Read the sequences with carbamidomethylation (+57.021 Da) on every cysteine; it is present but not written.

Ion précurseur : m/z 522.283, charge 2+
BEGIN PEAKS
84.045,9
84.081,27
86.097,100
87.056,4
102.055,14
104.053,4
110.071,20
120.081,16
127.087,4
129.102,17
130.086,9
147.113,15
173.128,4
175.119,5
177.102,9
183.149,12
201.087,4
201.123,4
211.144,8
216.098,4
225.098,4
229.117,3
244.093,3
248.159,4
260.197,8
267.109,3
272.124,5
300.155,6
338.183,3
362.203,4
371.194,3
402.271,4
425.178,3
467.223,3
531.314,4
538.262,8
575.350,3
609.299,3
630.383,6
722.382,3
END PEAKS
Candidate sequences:
1. EHALSALFR (prob. 0.50)
Matched peaks:
84.045,immonium E-H2O
86.097,immonium L/I
102.055,a1
110.071,immonium H
120.081,immonium F
175.119,y1
267.109,b2
538.262,b5
609.299,b6
722.382,b7
Apparently also in the isolation window: LSHEALAPLVEAALK (3+), giving y1 147.113, b2 201.123, y2 260.197, b3 338.183, y4 402.271, b4 467.223, y5 531.314, y6 630.383

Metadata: The protease here was trypsin. Dissociation method: HCD.